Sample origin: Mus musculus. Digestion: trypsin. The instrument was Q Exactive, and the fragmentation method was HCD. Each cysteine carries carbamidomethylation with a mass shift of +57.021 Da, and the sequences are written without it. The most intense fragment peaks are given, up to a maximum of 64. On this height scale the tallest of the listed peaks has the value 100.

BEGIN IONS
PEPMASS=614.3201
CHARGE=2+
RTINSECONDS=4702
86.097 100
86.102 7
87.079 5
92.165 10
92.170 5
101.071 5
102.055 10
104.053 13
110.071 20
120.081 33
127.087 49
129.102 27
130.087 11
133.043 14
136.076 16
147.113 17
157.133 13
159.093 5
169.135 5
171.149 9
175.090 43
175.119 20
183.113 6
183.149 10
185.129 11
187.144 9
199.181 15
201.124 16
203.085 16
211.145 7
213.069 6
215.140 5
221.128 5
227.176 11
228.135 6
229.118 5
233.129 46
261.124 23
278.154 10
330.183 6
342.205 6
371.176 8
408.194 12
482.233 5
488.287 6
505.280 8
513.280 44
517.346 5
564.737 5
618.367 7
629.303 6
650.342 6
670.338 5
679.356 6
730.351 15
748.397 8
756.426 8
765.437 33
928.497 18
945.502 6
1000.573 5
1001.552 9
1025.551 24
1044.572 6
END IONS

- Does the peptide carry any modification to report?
  Nope.

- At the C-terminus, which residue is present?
  K, that is, lysine.

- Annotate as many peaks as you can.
  * 147.113 = y1 +K
* 278.154 = y2 +M
* 505.280 = y4 +QV
* 618.367 = y5 +I
* 765.437 = y6 +F
* 928.497 = y7 +Y
* 1025.551 = y8 +P
* 513.280 = y8++
* 203.085 = b2 +AM
* 129.102 = y1-H2O
* 130.087 = y1-NH3
* 261.124 = y2-NH3
* 175.090 = a2
* 228.135 = internal-QV
* 408.194 = internal-PYF
* 488.287 = internal-FIQV
* 86.097 = imm L/I
* 101.071 = imm Q
* 104.053 = imm M
* 120.081 = imm F
* 136.076 = imm Y

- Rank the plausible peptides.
  AMPYFIQVMK (confident)

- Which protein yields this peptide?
  Clathrin heavy chain 1 (Cltc, Q68FD5), residues 1595 to 1604; the same sequence is also encoded elsewhere (other genes: 1).